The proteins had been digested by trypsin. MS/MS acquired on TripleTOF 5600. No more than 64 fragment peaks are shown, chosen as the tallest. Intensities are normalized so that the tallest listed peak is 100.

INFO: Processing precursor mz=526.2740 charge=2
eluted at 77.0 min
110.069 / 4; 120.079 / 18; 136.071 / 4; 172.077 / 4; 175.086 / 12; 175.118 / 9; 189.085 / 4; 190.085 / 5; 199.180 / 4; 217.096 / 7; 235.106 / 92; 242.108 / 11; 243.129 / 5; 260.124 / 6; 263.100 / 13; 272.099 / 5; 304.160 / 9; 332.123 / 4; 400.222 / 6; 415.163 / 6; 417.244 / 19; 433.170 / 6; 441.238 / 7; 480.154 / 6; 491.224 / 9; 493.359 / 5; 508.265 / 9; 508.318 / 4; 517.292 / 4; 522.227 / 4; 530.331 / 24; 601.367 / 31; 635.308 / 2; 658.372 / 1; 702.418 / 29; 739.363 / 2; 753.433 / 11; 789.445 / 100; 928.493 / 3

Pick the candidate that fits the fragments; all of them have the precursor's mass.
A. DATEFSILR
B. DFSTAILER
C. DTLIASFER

Candidate B. Matched b and y ions per candidate: 1 for A, 10 for B and 2 for C.

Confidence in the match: 0.99
Explained peaks:
789.445: y7
235.106: a2
601.367: y5
702.418: y6
530.331: y4
417.244: y3
120.079: F immonium
263.100: b2
175.118: y1
304.160: y2
433.170: b4-18
400.222: y3-17
260.124: internal STA
332.123: b3-18
189.085: internal ST
522.227: b5
635.308: b6